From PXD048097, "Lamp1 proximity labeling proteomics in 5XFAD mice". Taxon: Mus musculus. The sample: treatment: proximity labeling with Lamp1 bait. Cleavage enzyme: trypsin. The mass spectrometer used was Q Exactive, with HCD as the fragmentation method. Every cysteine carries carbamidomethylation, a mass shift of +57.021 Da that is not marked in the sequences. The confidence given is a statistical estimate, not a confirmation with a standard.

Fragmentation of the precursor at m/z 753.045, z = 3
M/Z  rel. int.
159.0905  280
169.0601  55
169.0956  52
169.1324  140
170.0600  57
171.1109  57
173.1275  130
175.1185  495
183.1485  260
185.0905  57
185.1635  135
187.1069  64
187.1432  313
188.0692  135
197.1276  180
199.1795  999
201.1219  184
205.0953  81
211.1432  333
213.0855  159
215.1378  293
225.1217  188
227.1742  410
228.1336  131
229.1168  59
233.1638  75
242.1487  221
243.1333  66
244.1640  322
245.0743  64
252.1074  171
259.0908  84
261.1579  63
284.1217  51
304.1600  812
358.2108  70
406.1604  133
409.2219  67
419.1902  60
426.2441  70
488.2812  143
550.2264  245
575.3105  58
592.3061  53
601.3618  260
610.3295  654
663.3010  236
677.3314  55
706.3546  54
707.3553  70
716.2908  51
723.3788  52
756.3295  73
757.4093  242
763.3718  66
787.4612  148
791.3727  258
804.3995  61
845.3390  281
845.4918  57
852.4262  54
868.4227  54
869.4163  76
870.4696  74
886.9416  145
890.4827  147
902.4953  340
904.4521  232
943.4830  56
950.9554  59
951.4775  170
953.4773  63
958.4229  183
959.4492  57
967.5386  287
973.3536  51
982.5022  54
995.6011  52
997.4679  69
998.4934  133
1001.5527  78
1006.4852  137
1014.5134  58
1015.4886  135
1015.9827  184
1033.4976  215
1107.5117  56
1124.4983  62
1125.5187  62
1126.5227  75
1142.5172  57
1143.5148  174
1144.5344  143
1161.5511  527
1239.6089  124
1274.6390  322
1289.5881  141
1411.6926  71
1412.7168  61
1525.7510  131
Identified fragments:
* 175.1185 = y1
* 304.1600 = y2
* 419.1902 = y3
* 550.2264 = y4
* 663.3010 = y5
* 791.3727 = y6
* 904.4521 = y7
* 1033.4976 = y8
* 1161.5511 = y9
* 1274.6390 = y10
* 1411.6926 = y11
* 706.3546 = y11++
* 1525.7510 = y12
* 763.3718 = y12++
* 950.9554 = y15++
* 1015.4886 = y16++
* 227.1742 = b2
* 982.5022 = b8
* 1144.5344 = y9-NH3
* 804.3995 = y13-NH3++
* 1006.4852 = y16-H2O++
* 199.1795 = a2
* 406.1604 = internal EEF
* 1015.9827 = y16++ isotope
Top candidate: LLEEFVNHIQELQIMDER isolated at M+1
Conf.: possible
Also possible: LLEEFVN[Deamidated]HIQELQIMDER [unlikely]
A deamidated peptide is hard to tell from a heavier isotope of the unmodified one.